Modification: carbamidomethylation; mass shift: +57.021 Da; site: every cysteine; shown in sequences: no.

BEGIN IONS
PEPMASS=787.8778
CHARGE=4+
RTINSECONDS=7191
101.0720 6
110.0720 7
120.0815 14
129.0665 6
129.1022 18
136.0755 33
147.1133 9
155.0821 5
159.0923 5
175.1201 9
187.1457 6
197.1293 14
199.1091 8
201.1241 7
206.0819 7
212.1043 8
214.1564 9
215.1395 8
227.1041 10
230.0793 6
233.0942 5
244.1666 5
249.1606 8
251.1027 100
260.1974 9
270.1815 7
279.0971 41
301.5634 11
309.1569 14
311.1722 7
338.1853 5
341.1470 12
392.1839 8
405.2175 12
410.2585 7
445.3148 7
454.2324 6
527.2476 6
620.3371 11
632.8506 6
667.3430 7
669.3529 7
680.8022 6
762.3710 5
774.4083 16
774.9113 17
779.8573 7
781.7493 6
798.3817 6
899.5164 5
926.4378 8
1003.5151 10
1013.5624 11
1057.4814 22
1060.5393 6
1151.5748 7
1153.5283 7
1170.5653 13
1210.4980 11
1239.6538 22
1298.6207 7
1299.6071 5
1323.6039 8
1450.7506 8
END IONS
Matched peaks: 251.1027 a2, 279.0971 b2, 136.0755 Y immonium, 1239.6538 y11, 129.1022 y1-18, 774.9113 y14^2 isotope, 774.4083 y14^2, 309.1569 internal PPN, 197.1293 internal LT-18, 120.0815 F immonium, 341.1470 internal NPE, 1013.5624 y9, 620.3371 y11^2, 227.1041 internal PE, 147.1133 y1, 260.1974 y2, 392.1839 b3, 1450.7506 y13, 199.1091 internal PE-28, 212.1043 internal PN, 215.1395 internal LT, 445.3148 y4, 110.0720 H immonium, 201.1241 internal SL, 454.2324 internal PENL, 527.2476 internal PEDGK, 187.1457 internal LT-28, 155.0821 internal GP, 899.5164 y8
Best match: DYLTDFSDHYSSLGPPNPENLPEDGKLK (strong)
Mods: none; Elemental formula: C140H206N34O49; Calculated mass: 3147.4673 Da; Backbone bonds with an ion: 10 of 27; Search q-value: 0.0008; Protein: Pur-alpha (DPMN_006504, A0A9D4MUA2); Measured neutral mass: 3147.482 Da; Order not fixed by the main ion series: D1-Y2, T4-G14, P16-N17, P18-E19, L21-D24, G25-K26

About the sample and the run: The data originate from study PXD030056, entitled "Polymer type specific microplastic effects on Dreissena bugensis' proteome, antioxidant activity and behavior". The biological material was derived from Dreissena rostriformis bugensis. Digestive gland lysed in urea/thiourea/CHAPS buffer, sonicated, reduced, alkylated and trypsin-digested in solution; nano-LC on PepMap C18 (50 cm) with 170 min gradient; Q Exactive HF-X data-dependent acquisition, top 15. Sample details: material: digestive gland. The proteins underwent trypsin digestion. Acquisition was done on Q Exactive HF-X.